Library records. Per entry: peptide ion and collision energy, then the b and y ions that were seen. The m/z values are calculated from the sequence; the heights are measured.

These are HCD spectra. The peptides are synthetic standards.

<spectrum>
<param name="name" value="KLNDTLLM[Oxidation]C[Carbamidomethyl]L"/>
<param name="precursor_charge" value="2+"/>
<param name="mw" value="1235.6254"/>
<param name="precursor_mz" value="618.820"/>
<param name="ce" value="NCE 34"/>
<MZ>132.102 242.186 292.133 343.198 356.229 399.740 439.168 471.256 473.257 552.252 572.304 665.336 685.388 798.472 945.507 1105.538</MZ>
<int>14 5 100 2 5 7 34 12 8 6 9 1 41 55 18 3</int>
<label>"y1+" "b2+" "y2+" "b6++" "b3+" "b7++" "y3+" "b4+" "b8++" "y4+" "b5+" "y5+" "b6+" "b7+" "b8+" "b9+"</label>
</spectrum>

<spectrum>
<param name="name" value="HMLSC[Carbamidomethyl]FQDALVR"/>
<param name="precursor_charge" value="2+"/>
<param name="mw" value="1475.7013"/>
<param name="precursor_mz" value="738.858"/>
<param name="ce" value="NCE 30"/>
<MZ>175.119 269.107 274.187 382.191 387.271 458.309 469.223 504.750 510.207 573.336 629.253 670.328 701.394 776.322 848.462 904.380 1008.493 1019.407 1090.444 1095.525 1203.529 1208.609 1302.597 1339.650</MZ>
<int>11 77 3 13 3 28 4 1 1 5 3 1 6 2 12 2 14 6 4 59 3 100 2 37</int>
<label>"y1+" "b2+" "y2+" "b3+" "y3+" "y4+" "b4+" "y8++" "b8++" "y5+" "b5+" "y11++" "y6+" "b6+" "y7+" "b7+" "y8+" "b8+" "b9+" "y9+" "b10+" "y10+" "b11+" "y11+"</label>
</spectrum>

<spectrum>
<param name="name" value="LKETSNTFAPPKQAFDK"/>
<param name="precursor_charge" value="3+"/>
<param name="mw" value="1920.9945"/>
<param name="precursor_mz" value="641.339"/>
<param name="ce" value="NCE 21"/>
<MZ>147.113 242.186 371.229 465.756 472.277 496.756 501.274 682.354 725.870 776.394 830.938 833.452 840.915 888.452 904.963 930.504 992.505 1001.541</MZ>
<int>5 30 9 22 2 3 2 3 5 20 3 2 100 5 3 9 5 3</int>
<label>"y1+" "b2+" "b3+" "y8++" "b4+" "b9++" "y9++" "y12++" "y13++" "y14++" "b15++" "y7+" "y15++" "b16++" "y16++" "y8+" "b9+" "y9+"</label>
</spectrum>

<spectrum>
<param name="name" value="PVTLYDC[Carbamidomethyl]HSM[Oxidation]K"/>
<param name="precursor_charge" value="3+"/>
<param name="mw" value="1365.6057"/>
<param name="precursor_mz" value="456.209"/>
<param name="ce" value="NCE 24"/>
<MZ>147.113 197.128 298.176 339.639 381.180 397.152 411.260 478.684 518.239 585.750 610.757 635.284 678.270 689.350 793.297 956.360 1069.444</MZ>
<int>10 34 8 33 11 3 4 27 7 100 3 33 8 10 11 25 5</int>
<label>"y1+" "b2+" "b3+" "y5++" "y3+" "y6++" "b4+" "y7++" "y4+" "y9++" "b10++" "y10++" "y5+" "b6+" "y6+" "y7+" "y8+"</label>
</spectrum>

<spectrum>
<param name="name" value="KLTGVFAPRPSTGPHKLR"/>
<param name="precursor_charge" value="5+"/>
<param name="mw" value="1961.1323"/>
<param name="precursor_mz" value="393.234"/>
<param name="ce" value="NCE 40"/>
<MZ>175.119 242.186 277.182 288.203 299.175 325.708 343.234 354.219 400.255 404.743 415.911 416.298 438.251 439.590 448.259 488.613 496.785 499.324 516.288 553.357 574.836 623.362 628.362 646.392 650.410 658.881 707.431 732.415 808.479 895.511 992.564</MZ>
<int>88 19 32 44 2 21 12 10 55 6 47 100 8 21 7 4 25 32 2 71 4 43 4 9 19 21 14 2 8 10 27</int>
<label>"y1+" "b2+" "y4++" "y2+" "y8+++" "y5++" "b3+" "y6++" "b4+" "y7++" "y11+++" "y3+" "b13+++" "y12+++" "y8++" "y13+++" "y9++" "b5+" "b15+++" "y4+" "y10++" "y11++" "b12++" "b6+" "y5+" "y12++" "y6+" "y13++" "y7+" "y8+" "y9+"</label>
</spectrum>

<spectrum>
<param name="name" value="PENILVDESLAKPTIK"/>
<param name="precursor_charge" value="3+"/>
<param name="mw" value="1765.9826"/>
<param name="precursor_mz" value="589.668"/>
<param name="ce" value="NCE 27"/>
<MZ>147.113 227.103 260.197 341.146 361.245 385.760 429.276 454.230 458.297 493.798 551.311 567.314 586.392 600.845 657.387 666.382 713.929 754.404 770.513 770.951 781.409 835.472 857.545 910.452 986.588 997.484 1101.615 1200.683 1313.767</MZ>
<int>28 55 6 38 4 7 20 35 27 21 27 31 22 30 77 25 23 8 16 100 22 48 19 10 8 7 16 11 9</int>
<label>"y1+" "b2+" "y2+" "b3+" "y3+" "y7++" "y8++" "b4+" "y4+" "y9++" "y10++" "b5+" "y5+" "y11++" "y12++" "b6+" "y13++" "b14++" "y7+" "y14++" "b7+" "y15++" "y8+" "b8+" "y9+" "b9+" "y10+" "y11+" "y12+"</label>
</spectrum>

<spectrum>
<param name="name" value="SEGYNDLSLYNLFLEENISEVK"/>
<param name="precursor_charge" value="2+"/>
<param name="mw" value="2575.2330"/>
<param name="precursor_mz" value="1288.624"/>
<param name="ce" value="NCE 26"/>
<MZ>147.113 217.082 246.181 274.103 375.224 437.167 462.256 551.210 575.340 666.237 689.383 779.321 818.425 866.353 947.468 979.437 1060.552 1070.544 1142.500 1152.076 1180.586 1207.620 1256.543 1320.705 1369.627 1434.747 1516.695 1597.811 1629.780 1710.895 1797.927 1887.865 1911.011</MZ>
<int>10 6 18 13 13 7 63 10 12 30 29 23 43 18 63 20 75 4 13 3 5 100 8 41 24 76 7 83 4 31 53 2 8</int>
<label>"y1+" "b2+" "y2+" "b3+" "y3+" "b4+" "y4+" "b5+" "y5+" "b6+" "y6+" "b7+" "y7+" "b8+" "y8+" "b9+" "y9+" "y18++" "b10+" "y19++" "y20++" "y10+" "b11+" "y11+" "b12+" "y12+" "b13+" "y13+" "b14+" "y14+" "y15+" "b16+" "y16+"</label>
</spectrum>

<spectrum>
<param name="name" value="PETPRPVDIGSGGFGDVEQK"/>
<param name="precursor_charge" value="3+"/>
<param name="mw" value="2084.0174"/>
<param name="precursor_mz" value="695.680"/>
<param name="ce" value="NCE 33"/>
<MZ>147.113 227.103 275.171 328.150 339.682 404.214 411.703 446.730 503.272 503.282 531.783 575.299 581.304 618.309 632.320 675.331 777.425 791.878 822.399 841.413 879.421 879.444 892.452 929.968 936.442 994.490 1005.536 1023.474 1062.558 1080.496 1149.590 1193.580 1206.611 1263.633 1504.728</MZ>
<int>22 74 33 28 2 22 8 64 45 45 8 3 8 13 7 67 9 9 21 2 51 51 100 32 39 20 14 21 25 29 6 10 3 12 2</int>
<label>"y1+" "b2+" "y2+" "b3+" "b6++" "y3+" "y7++" "b8++" "b9++" "y4+" "b10++" "b11++" "b5+" "y5+" "b13++" "y6+" "b7+" "b16++" "y7+" "b17++" "y8+" "y17++" "b8+" "y18++" "y9+" "y19++" "b9+" "y10+" "b10+" "y11+" "b11+" "y12+" "b12+" "b13+" "y15+"</label>
</spectrum>

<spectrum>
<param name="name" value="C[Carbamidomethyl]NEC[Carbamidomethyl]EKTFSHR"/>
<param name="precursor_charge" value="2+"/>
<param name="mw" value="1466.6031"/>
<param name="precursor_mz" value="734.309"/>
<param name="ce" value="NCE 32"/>
<MZ>175.119 275.081 399.210 404.123 532.751 546.278 597.272 647.326 775.421 1064.494 1193.537</MZ>
<int>85 93 74 80 33 43 41 90 100 43 72</int>
<label>"y1+" "b2+" "y3+" "b3+" "y8++" "y4+" "y9++" "y5+" "y6+" "y8+" "y9+"</label>
</spectrum>

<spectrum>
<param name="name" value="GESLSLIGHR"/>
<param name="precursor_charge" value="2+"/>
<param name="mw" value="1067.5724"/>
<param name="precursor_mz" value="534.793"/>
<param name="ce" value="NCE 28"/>
<MZ>175.119 187.071 274.103 298.187 312.178 341.703 369.199 387.187 398.245 441.761 474.219 482.283 506.283 587.304 595.367 682.399 700.388 795.484 882.516 894.468</MZ>
<int>12 34 41 2 8 10 62 7 16 64 6 55 6 7 36 100 3 14 32 3</int>
<label>"y1+" "b2+" "b3+" "y5++" "y2+" "y6++" "y3+" "b4+" "y7++" "y8++" "b5+" "y4+" "y9++" "b6+" "y5+" "y6+" "b7+" "y7+" "y8+" "b9+"</label>
</spectrum>

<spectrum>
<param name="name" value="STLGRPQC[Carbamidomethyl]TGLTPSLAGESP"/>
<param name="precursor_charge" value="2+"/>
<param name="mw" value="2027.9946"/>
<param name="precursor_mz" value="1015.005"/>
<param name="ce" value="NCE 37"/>
<MZ>116.071 189.087 203.103 359.193 460.204 515.294 529.756 573.288 586.298 636.822 685.348 728.864 740.405 757.373 900.436 957.473 971.489 1001.483 1058.505 1171.589 1272.636 1456.721 1569.805 1640.842 1670.817 1697.864 1826.906</MZ>
<int>73 12 86 3 3 59 11 3 13 24 6 4 13 10 7 5 11 10 40 59 100 13 9 6 2 5 6</int>
<label>"y1+" "b2+" "y2+" "b4+" "y5+" "b5+" "b10++" "y6+" "b11++" "b12++" "b13++" "b14++" "b7+" "y8+" "b8+" "b19++" "y19++" "b9+" "b10+" "b11+" "b12+" "b14+" "b15+" "b16+" "y16+" "b17+" "b18+"</label>
</spectrum>

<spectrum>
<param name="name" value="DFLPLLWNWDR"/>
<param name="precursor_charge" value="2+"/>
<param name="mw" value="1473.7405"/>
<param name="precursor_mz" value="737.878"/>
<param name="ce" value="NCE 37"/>
<MZ>175.119 263.103 290.146 376.187 473.239 476.225 590.268 776.347 889.432 1002.516 1099.568 1212.652</MZ>
<int>47 52 7 2 2 10 26 59 62 31 100 2</int>
<label>"y1+" "b2+" "y2+" "b3+" "b4+" "y3+" "y4+" "y5+" "y6+" "y7+" "y8+" "y9+"</label>
</spectrum>

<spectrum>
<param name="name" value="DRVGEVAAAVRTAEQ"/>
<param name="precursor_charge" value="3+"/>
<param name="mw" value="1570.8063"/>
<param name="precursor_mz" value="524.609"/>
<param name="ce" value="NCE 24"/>
<MZ>147.076 272.135 276.119 279.138 328.672 347.156 352.190 364.190 387.709 399.709 423.227 435.227 448.204 458.746 484.762 508.280 557.268 562.812 604.305 613.336 648.855 656.336 703.373 713.376 727.373 774.410 798.410 845.448 869.448 916.485</MZ>
<int>37 1 7 1 6 1 2 22 7 25 9 10 4 3 2 1 12 15 18 6 43 32 31 100 34 31 17 21 8 4</int>
<label>"y1+" "b2+" "y2+" "b5++" "b6++" "y3+" "y6++" "b7++" "y7++" "b8++" "y8++" "b9++" "y4+" "y9++" "b10++" "y10++" "b5+" "b11++" "y5+" "b12++" "b13++" "b6+" "y6+" "b14++" "b7+" "y7+" "b8+" "y8+" "b9+" "y9+"</label>
</spectrum>

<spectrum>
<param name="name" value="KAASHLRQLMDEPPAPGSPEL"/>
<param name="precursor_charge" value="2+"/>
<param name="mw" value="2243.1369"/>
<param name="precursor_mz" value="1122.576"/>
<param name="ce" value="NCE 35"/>
<MZ>132.102 261.145 358.197 445.229 495.267 502.251 599.304 608.352 626.335 670.341 690.856 739.383 764.453 767.393 787.909 823.428 864.446 900.465 943.975 943.981 1005.595 1136.636 1251.663 1380.705 1645.848</MZ>
<int>1 6 100 15 3 2 97 4 20 7 10 17 7 6 10 14 54 3 4 4 5 6 55 29 3</int>
<label>"y1+" "y2+" "y3+" "y4+" "b5+" "y5+" "y6+" "b6+" "b11++" "y7+" "b12++" "b13++" "b7+" "y8+" "b14++" "b15++" "y9+" "b17++" "y17++" "b18++" "b9+" "b10+" "b11+" "b12+" "b15+"</label>
</spectrum>